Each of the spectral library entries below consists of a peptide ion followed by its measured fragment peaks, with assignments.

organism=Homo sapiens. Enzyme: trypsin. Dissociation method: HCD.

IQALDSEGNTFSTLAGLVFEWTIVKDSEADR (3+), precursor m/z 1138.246
1) (242.152,100.0) b(2)
2) (313.189,99.2) b(3)
3) (1328.685,60.9) y(24)++
4) (1494.232,40.8) y(27)++
5) (1119.081,38.1) y(20)++
6) (1586.290,37.4) y(29)++
7) (1436.718,32.6) y(26)++
8) (1319.685,27.8) y(11)
9) (1243.152,26.2) y(22)++
10) (820.385,24.9) y(7)
11) (1192.619,24.8) y(21)++
12) (577.261,24.0) y(5)
13) (1133.576,23.8) y(10)
14) (1551.281,22.5)
15) (968.503,22.2) y(17)++
16) (1595.784,21.4) y(13)
17) (131.119,21.3)
18) (919.451,20.6) y(8)
19) (692.291,20.3) y(6)
20) (225.125,20.1) b(2)-NH3
21) (932.986,20.0) y(16)++
22) (1320.670,18.4)
23) (1550.808,18.1)
24) (1393.198,17.6) y(25)++
25) (1694.859,16.2) y(14)
26) (175.121,15.9) y(1)
27) (541.302,13.6) b(5)
28) (1864.959,12.6) y(16)
29) (1025.049,12.2) y(18)++
30) (1075.568,12.2) y(19)++
31) (1578.291,12.1)
32) (798.393,12.1) y(13)++
33) (1300.172,12.0) y(23)++
34) (1448.736,11.8)
35) (426.277,11.7) b(4)
36) (1485.214,11.7) y(27)-H2O++
37) (428.216,11.6) int. QALD
38) (1032.534,11.6) y(9)
39) (847.928,10.9) y(14)++
40) (757.378,10.5) b(7)
41) (1935.985,8.8) y(17)
42) (660.337,8.7) y(11)++
43) (1134.608,8.1)
44) (1428.201,8.0) y(26)-NH3++
45) (1095.215,7.8)
46) (567.296,7.7) y(10)++
47) (739.372,7.1) b(7)-H2O
48) (1095.534,7.1)
49) (1292.158,6.8)
50) (200.105,6.7) int. QA
51) (1937.013,6.6)
52) (1126.564,6.3)
53) (398.279,6.3) a(4)
54) (361.187,4.1) y(3)
55) (1384.199,4.1) y(25)-H2O++
56) (208.099,4.0)
57) (1477.729,3.9) b(14)
58) (788.354,3.9)
59) (1132.898,3.9)
60) (214.157,3.9) a(2)
61) (1577.802,3.9)
62) (1937.990,3.8)
63) (1577.263,3.7) y(29)-H2O++
64) (1094.544,3.6)
P(correct): 0.99

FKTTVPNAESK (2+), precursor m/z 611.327
1) (129.102,100.0) y(1)-H2O
2) (645.319,30.2) y(6)
3) (946.481,23.9) y(9)
4) (276.170,17.7) b(2)
5) (845.434,6.9) y(8)
6) (173.128,6.8)
7) (363.715,6.7)
8) (147.112,6.5) y(1)
9) (234.144,6.2) y(2)
10) (120.081,5.7) imm(F)
11) (360.187,5.7) b(3)-NH3
12) (175.118,5.2)
13) (110.071,5.1)
14) (412.182,4.8) int. PNAE
15) (101.071,4.5)
16) (744.388,4.3) y(7)
17) (602.322,4.2) parent-H2O++
18) (130.086,4.0) y(1)-NH3
19) (129.066,3.9)
20) (136.075,3.9)
21) (537.792,3.6) y(10)++
22) (231.149,3.5)
23) (928.469,3.5) y(9)-H2O
24) (155.081,3.5)
25) (377.219,3.5) b(3)
26) (240.134,3.4)
27) (171.112,3.2)
28) (499.297,3.1)
29) (355.069,3.1)
30) (258.145,2.8)
31) (185.092,2.7)
32) (657.407,2.6)
33) (259.143,2.6) b(2)-NH3
34) (102.055,2.5) imm(E)
35) (273.154,2.3)
36) (526.262,2.2)
37) (768.350,2.2)
38) (434.224,2.1) y(4)
39) (554.245,2.0)
40) (577.333,2.0) b(5)
41) (329.205,2.0)
42) (216.134,2.0) y(2)-H2O
43) (195.087,2.0)
44) (627.309,1.9) y(6)-H2O
45) (512.243,1.9)
46) (458.259,1.9)
47) (283.140,1.9) int. PNA
48) (143.118,1.8)
49) (212.102,1.8)
50) (559.322,1.8) b(5)-H2O
51) (511.755,1.8)
52) (201.123,1.8)
53) (859.443,1.8)
54) (594.309,1.7)
55) (809.460,1.7)
56) (186.123,1.7)
57) (710.344,1.6)
58) (315.181,1.6)
59) (376.705,1.5)
60) (226.118,1.5)
61) (945.468,1.5)
62) (895.380,1.5)
63) (713.358,1.5)
64) (586.328,1.5)
P(correct): 0.99

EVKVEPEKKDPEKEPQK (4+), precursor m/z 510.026
1) (129.102,100.0) y(1)-H2O
2) (428.231,53.7) y(7)++
3) (582.815,24.1) b(10)-H2O++
4) (372.223,23.5) y(3)
5) (147.112,18.9) y(1)
6) (505.774,15.1) parent-NH3++++
7) (201.123,14.4) a(2)
8) (130.086,14.3) y(1)-NH3
9) (102.055,13.0) a(1)
10) (438.270,11.7) b(4)-H2O
11) (226.118,10.8) int. PQ
12) (240.134,10.1)
13) (227.102,9.5) int. EP
14) (505.523,9.1) parent-H2O++++
15) (567.312,8.6) b(5)-H2O
16) (598.318,8.3) int. PEKKD
17) (501.268,7.1) y(4)
18) (629.361,7.0) y(5)
19) (199.107,7.0) int. EP-CO
20) (483.255,7.0) y(4)-H2O
21) (573.810,6.9)
22) (310.175,6.6)
23) (504.248,6.4)
24) (355.197,6.4) y(3)-NH3
25) (136.075,6.3)
26) (183.112,6.3)
27) (484.927,6.0) y(12)+++
28) (800.417,5.5)
29) (709.348,5.3) int. PEKEPQ
30) (637.316,5.3)
31) (244.128,5.3) int. KD
32) (855.455,5.0) y(7)
33) (258.144,5.0) y(2)-NH3
34) (209.092,4.9) int. EP-H2O
35) (201.087,4.9)
36) (799.914,4.6)
37) (600.639,4.5)
38) (727.356,4.4)
39) (419.720,4.3) y(7)-NH3++
40) (131.118,4.2)
41) (591.820,4.2) b(10)++
42) (550.291,4.1)
43) (410.220,4.1)
44) (484.235,3.9) y(4)-NH3
45) (758.402,3.8) y(6)
46) (173.092,3.8)
47) (337.186,3.7)
48) (549.956,3.7)
49) (726.887,3.6) y(12)++
50) (450.233,3.5)
51) (419.227,3.5) y(7)-H2O++
52) (699.874,3.5)
53) (229.117,3.4) b(2)
54) (613.839,3.4) y(10)++
55) (115.087,3.3)
56) (339.202,3.3) b(3)-H2O
57) (600.302,3.3)
58) (477.764,3.2) y(16)++++
59) (603.998,3.2)
60) (410.275,3.1)
61) (175.118,3.0)
62) (580.308,2.9)
63) (246.181,2.9)
64) (533.611,2.8)
P(correct): 0.99